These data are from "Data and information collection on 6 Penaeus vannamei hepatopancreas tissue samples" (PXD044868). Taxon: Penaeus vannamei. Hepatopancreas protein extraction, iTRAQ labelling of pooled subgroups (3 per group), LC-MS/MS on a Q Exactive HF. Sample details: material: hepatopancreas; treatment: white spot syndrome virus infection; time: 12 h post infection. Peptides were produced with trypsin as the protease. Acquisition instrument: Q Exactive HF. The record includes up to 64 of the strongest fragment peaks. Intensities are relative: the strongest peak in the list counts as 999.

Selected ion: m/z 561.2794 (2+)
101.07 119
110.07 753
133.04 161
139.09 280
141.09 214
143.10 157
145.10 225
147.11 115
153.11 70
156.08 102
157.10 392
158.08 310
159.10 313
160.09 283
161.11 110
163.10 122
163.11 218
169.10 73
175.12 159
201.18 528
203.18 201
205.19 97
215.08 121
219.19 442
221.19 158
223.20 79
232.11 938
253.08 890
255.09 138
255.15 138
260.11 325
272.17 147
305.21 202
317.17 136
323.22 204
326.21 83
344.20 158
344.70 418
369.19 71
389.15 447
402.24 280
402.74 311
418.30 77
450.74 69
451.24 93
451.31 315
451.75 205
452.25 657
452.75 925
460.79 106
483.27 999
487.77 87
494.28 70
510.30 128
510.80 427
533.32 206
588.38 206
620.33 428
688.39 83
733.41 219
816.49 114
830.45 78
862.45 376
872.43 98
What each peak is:
110.07,imm. H
133.04,a1
175.12,y1
232.11,a2
255.15,y2-NH3
260.11,b2
272.17,y2
369.19,y3-NH3
389.15,b3
483.27,y4
620.33,y5
733.41,y6
862.45,y7
Ranking:
#1 C(+57.02)VELHPNPR - 99%
Molecular formula: C47H76N16O14S
Calculated mass: 1120.5448 Da
Cleavages seen: 6 of 8
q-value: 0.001
Precursor neutral mass: 1120.544 Da